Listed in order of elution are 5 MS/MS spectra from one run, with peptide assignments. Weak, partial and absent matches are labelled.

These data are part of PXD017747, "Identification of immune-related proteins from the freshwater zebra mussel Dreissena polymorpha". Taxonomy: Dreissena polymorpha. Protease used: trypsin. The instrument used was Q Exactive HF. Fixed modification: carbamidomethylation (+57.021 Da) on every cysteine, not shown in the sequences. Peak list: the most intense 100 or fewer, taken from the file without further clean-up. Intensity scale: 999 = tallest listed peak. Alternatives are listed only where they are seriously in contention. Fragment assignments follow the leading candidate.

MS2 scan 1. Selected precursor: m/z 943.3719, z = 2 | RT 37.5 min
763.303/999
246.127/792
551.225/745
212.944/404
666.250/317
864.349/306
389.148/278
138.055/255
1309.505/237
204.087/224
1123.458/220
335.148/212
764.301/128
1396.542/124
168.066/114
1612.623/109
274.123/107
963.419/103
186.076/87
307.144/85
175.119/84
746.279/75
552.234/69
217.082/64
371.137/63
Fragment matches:
- 175.119: y(1)
- 217.082: int. DT
- 246.127: a(2)
- 274.123: b(2)
- 335.148: y(2)
- 371.137: b(3)-H2O
- 389.148: b(3)
- 551.225: y(4)
- 666.250: y(5)
- 746.279: y(6)-NH3
- 763.303: b(7)
- 764.301: b(7) isotope
- 864.349: y(7)
- 963.419: y(8)
- 1309.505: y(11)
- 1396.542: y(12)
- 1612.623: y(14)
Likeliest peptide: CIDTSGECVTPN(deam)SECR
Estimated confidence: 99%
Calculated mass: 1884.7288 Da
Mass error: +0.2 ppm
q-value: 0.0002
Measured neutral mass: 1884.729 Da

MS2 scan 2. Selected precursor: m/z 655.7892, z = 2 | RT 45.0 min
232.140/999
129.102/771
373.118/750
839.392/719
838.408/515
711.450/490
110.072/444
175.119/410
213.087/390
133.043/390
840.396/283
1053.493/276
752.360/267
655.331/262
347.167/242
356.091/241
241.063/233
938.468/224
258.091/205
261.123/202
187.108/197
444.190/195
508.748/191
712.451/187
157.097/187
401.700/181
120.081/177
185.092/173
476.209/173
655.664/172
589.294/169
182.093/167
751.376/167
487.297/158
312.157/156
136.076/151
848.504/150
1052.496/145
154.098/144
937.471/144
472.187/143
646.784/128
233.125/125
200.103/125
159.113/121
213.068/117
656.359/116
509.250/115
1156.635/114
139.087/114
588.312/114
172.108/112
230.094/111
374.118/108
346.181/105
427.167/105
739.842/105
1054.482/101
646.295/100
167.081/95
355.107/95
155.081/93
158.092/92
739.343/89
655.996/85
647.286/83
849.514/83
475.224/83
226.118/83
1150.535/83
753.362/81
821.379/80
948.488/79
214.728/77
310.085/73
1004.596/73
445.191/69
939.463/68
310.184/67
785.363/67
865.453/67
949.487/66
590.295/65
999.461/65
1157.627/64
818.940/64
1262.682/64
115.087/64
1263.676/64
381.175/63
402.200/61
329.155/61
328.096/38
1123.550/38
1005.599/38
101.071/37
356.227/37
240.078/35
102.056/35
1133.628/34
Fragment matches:
- 102.056: imm E
- 133.043: a(1)
- 136.076: imm Y
- 158.092: y(1)-NH3
- 175.119: y(1)
- 230.094: a(2)
- 232.140: y(2)
- 240.078: b(2)-H2O
- 258.091: b(2)
- 312.157: int. PDV
- 329.155: y(3)-H2O
- 347.167: y(3)
- 355.107: b(3)-H2O
- 373.118: b(3)
- 374.118: b(3) isotope
- 444.190: a(4)
- 445.191: a(4) isotope
- 472.187: b(4)
- 476.209: y(4)
- 589.294: y(5)
- 590.295: y(5) isotope
- 646.784: p-H2O(2+)
- 647.286: p-H2O(2+) isotope
- 752.360: y(6)
- 753.362: y(6) isotope
- 821.379: y(7)-H2O
- 839.392: y(7)
- 840.396: y(7) isotope
- 1053.493: y(9)
- 1150.535: y(10)
Likeliest peptide: CPDVSYIEN(deam)GR
Estimated confidence: 98%
Calculated mass: 1309.5609 Da
Mass error: +2.3 ppm
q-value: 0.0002
Measured neutral mass: 1309.564 Da

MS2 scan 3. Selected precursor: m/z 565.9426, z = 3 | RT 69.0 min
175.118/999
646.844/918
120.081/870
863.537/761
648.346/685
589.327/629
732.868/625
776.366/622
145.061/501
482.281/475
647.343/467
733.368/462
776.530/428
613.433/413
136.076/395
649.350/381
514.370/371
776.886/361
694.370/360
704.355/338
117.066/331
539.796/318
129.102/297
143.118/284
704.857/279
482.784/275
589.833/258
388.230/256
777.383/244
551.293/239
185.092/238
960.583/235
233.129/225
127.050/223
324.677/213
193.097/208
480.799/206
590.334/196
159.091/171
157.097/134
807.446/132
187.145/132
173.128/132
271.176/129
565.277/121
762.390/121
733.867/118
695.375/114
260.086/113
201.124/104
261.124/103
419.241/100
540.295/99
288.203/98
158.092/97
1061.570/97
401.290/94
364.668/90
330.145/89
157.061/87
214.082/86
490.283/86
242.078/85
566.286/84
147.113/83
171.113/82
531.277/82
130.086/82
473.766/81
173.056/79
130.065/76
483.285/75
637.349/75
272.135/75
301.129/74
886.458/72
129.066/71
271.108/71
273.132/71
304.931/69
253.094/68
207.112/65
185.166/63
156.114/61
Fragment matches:
- 117.066: a(2)
- 120.081: imm F
- 127.050: b(2)-H2O
- 143.118: int. LG-CO
- 145.061: b(2)
- 158.092: y(1)-NH3
- 171.113: int. LG
- 173.056: int. GD
- 175.118: y(1)
- 214.082: b(3)-H2O
- 242.078: int. SGD-H2O
- 260.086: int. SGD
- 271.108: b(4)-H2O
- 271.176: y(2)-NH3
- 272.135: int. DR
- 288.203: y(2)
- 419.241: y(3)
- 473.766: y(8)-NH3(2+)
- 482.281: y(8)(2+)
- 482.784: y(8)(2+) isotope
- 483.285: y(8)(2+) 2nd isotope
- 490.283: y(4)
- 531.277: y(9)-NH3(2+)
- 539.796: y(9)(2+)
- 540.295: y(9)(2+) isotope
- 589.327: y(10)(2+)
- 589.833: y(10)(2+) isotope
- 590.334: y(10)(2+) 2nd isotope
- 637.349: y(5)
- 646.844: y(11)(2+)
- 647.343: y(11)(2+) isotope
- 694.370: y(6)
- 695.375: y(6) isotope
- 704.355: y(12)(2+)
- 704.857: y(12)(2+) isotope
- 732.868: y(13)(2+)
- 733.368: y(13)(2+) isotope
- 733.867: y(13)(2+) 2nd isotope
- 807.446: y(7)
Likeliest peptide: GSSGDDVDRLGFAMLR
Estimated confidence: 99%
Calculated mass: 1694.8046 Da
Mass error: +0.8 ppm
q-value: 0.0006
Measured neutral mass: 1694.806 Da

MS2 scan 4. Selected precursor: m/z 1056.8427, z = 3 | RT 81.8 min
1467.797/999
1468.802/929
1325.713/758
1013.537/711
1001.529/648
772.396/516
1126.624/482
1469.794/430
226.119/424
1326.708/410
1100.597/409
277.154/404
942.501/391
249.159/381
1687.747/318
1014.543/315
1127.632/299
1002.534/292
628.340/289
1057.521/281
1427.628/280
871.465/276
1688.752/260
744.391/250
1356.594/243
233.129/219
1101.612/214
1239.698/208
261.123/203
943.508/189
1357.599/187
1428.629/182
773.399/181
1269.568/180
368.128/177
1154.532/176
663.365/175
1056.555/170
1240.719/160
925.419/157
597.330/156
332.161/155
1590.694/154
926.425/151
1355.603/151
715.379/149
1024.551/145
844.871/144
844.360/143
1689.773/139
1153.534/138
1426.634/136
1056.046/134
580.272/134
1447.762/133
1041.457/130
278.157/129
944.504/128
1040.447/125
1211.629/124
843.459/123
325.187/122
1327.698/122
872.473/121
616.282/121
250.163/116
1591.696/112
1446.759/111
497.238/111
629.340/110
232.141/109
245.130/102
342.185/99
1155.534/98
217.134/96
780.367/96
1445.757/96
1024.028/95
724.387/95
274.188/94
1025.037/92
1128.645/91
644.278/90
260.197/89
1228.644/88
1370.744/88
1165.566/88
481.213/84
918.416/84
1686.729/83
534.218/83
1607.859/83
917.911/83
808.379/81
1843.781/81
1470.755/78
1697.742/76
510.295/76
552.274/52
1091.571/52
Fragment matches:
- 260.197: y(2)
- 325.187: int. PQV
- 481.213: int. SHQQ
- 510.295: y(4)
- 597.330: y(5)
- 663.365: y(12)(2+)
- 744.391: y(6)
- 808.379: y(14)-NH3(2+)
- 843.459: y(7)
- 1001.529: y(9)
- 1002.534: y(9) isotope
- 1100.597: y(10)
- 1154.532: b(21)-H2O(2+)
- 1165.566: b(10)
- 1211.629: y(11)-NH3
- 1228.644: y(11)
- 1325.713: y(12)
- 1326.708: y(12) isotope
- 1843.781: b(16)
Likeliest peptide: IS(fo)GDWILSHQQADGCFPQVGTVFSSYLK
Estimated confidence: 30%
Measured neutral mass: 3167.506 Da

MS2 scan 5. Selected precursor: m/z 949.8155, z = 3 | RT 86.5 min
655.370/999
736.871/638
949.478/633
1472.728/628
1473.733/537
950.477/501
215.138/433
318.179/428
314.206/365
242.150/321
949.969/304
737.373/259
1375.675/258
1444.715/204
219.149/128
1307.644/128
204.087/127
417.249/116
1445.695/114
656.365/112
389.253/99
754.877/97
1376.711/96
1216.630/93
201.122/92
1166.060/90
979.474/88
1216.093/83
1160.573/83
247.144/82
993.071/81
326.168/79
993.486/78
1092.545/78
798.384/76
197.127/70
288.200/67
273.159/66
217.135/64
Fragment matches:
- 318.179: b(3)
- 389.253: a(4)
- 417.249: b(4)
- 655.370: y(5)
- 949.478: p(3+)
- 979.474: y(16)(2+)
- 1092.545: y(18)-H2O(2+)
- 1160.573: y(9)
- 1166.060: y(19)(2+)
- 1307.644: y(10)
- 1444.715: y(11)
Likeliest peptide: AVFVVEMLGDDIIHFKFDDPVFHR with an M+1 precursor
Estimated confidence: 90%
Calculated mass: 2845.4262 Da
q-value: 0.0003
Measured neutral mass: 2846.425 Da (M+1 peak)